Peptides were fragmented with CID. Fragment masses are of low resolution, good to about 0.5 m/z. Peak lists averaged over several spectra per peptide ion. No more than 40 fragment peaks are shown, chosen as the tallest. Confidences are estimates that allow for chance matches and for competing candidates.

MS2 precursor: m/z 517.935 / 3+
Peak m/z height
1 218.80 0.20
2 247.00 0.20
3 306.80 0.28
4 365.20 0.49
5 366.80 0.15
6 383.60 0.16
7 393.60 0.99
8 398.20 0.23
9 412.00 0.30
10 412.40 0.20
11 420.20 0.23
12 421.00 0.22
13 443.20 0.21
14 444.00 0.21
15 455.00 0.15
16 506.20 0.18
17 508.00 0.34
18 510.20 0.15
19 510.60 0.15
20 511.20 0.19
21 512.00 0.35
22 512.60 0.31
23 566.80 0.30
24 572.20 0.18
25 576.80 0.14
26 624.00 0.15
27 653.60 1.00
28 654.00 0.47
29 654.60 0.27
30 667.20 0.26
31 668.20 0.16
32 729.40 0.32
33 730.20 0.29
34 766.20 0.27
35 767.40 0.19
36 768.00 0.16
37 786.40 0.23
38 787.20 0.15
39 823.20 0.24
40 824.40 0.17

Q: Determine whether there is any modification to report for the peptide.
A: The answer is yes: carbamidomethylation on C13.

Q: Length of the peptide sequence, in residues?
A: The peptide is 14 residues long.

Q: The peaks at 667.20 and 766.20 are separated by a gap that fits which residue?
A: The gap equals 99.00 and corresponds to valine (V), which has a residue mass of 99.07.

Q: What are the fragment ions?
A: 420.20 = y3 +IC[Carbamidomethyl]K; 729.40 = y6 +PLV; 365.20 = y6^2; 786.40 = y7 +G; 393.60 = y7^2; 443.20 = y8^2 +V; 653.60 = y12^2; 247.00 = b2 +DM; 667.20 = b6; 766.20 = b7 +V; 383.60 = b7^2; 823.20 = b8 +G; 412.00 = b8^2; 566.80 = b11^2 +PLV; 512.00 = p-H2O^3

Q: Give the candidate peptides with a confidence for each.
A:
1. DMYSGLVGPLVIC[Carbamidomethyl]K | high

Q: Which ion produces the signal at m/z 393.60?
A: You are looking at y7^2 at m/z 393.60, which corresponds to the last 7 residues (GPLVICK), charge 2+.

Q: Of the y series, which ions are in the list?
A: y3, y6, y7, y8 and y12.